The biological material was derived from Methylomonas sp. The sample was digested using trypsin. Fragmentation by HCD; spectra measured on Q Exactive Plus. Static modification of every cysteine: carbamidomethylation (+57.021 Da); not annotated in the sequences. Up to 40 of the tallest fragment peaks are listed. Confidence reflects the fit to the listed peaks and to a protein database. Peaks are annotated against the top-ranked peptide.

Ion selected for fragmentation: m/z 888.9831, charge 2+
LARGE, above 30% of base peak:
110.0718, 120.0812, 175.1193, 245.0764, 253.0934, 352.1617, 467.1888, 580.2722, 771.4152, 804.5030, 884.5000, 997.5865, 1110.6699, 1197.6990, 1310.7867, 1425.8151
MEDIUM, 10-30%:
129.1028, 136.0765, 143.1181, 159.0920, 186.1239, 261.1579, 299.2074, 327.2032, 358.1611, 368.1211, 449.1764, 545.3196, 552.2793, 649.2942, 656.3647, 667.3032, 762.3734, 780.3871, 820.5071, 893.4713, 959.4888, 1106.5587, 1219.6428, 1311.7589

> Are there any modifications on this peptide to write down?
Modifications to report: none.

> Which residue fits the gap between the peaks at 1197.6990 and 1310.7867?
It works out to 113.0877, which fits leucine or isoleucine (L/I) (residue mass 113.0841).

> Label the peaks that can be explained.
175.1193 is y1; 545.3196 is y4; 771.4152 is y6; 884.5000 is y7; 997.5865 is y8; 1110.6699 is y9; 1197.6990 is y10; 1310.7867 is y11; 1425.8151 is y12; 352.1617 is b3; 467.1888 is b4; 580.2722 is b5; 667.3032 is b6; 780.3871 is b7; 893.4713 is b8; 449.1764 is b4-H2O; 649.2942 is b6-H2O; 762.3734 is b7-H2O; 552.2793 is a5; 253.0934 is internal-DH; 368.1211 is internal-DHD; 110.0718 is Imm-H; 159.0920 is Imm-W

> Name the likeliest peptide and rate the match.
VDHDISLLIPEIWAR
Certainty: 99%

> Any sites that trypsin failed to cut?
None.

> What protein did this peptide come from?
PPi-type phosphoenolpyruvate carboxykinase lobe 2 domain-containing protein (EDE11_10372, A0ABY2CR13, Methylomonas methanica), residues 922 to 936; number of other genes with the same peptide: 5.

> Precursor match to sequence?
Expected m/z 888.9858; deviation -3.0 ppm.

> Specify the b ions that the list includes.
b3, b4, b5, b6, b7 and b8.